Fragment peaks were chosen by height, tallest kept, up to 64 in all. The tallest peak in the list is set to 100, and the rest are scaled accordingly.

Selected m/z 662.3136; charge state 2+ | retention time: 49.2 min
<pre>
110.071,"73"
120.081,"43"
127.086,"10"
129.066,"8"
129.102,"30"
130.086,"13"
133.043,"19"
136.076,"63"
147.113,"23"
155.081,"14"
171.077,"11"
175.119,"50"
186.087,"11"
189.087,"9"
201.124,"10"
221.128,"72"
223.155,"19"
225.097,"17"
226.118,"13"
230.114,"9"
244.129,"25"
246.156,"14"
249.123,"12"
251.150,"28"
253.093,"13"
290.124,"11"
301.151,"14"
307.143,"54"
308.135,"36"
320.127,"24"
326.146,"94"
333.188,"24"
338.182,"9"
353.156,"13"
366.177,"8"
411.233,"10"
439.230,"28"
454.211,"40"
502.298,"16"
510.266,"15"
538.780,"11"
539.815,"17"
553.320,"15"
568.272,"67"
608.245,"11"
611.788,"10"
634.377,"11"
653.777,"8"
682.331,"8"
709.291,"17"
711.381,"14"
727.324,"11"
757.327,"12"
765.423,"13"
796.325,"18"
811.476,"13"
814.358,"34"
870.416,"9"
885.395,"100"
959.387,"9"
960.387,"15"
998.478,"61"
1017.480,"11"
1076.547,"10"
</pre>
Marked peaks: 885.395 -> y7+; 326.146 -> b3+; 110.071 -> Imm-H; 568.272 -> y9++; 998.478 -> y8+; 307.143 -> y2+; 120.081 -> Imm-F; 454.211 -> y3+; 308.135 -> b3-H2O+; 814.358 -> y6+; 129.102 -> y1-H2O+; 439.230 -> b4+; 251.150 -> internal HL; 147.113 -> y1+; 223.155 -> internal HL-CO; 133.043 -> Imm-C(cam); 225.097 -> internal SH; 510.266 -> b5+; 130.086 -> y1-NH3+; 757.327 -> b7+; 171.077 -> b2-H2O+; 1017.480 -> b9+; 727.324 -> y5+; 411.233 -> a4+; 611.788 -> y10++; 870.416 -> b8+; 338.182 -> internal SHL; 189.087 -> b2+
ID: TSHLASC(cam)IFC(cam)K (99%)
Modified residues: carbamidomethylation on C7 and carbamidomethylation on C10
Formula: C56H90N16O17S2
Precursor mass error: +1.1 ppm
Explained intensity: 59%
From protein: Hit family protein 1 (A0A0F7SL95)
Location: 2-12
Probably mixed in: TFSQHMYQYSTC(cam)DSAR, charge 3, m/z 661.28; its peaks: 175.119 -> y1+; 246.156 -> y2+; 249.123 -> b2+; 333.188 -> y3+; 608.245 -> y5+; 709.291 -> y6+; 796.325 -> y7+; 959.387 -> y8+

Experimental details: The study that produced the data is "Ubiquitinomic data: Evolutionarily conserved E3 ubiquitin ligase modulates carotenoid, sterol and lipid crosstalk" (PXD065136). The sample analysed here came from Phaffia rhodozyma. Recorded for this sample: strain: CBS 6938; genotype: wild type; material: cells; time: 12 h culture; extract: K-ε-GG ubiquitin remnant peptide enrichment. Enzymatic digestion was performed using trypsin. The instrument was Q Exactive HF-X, and the fragmentation method was HCD.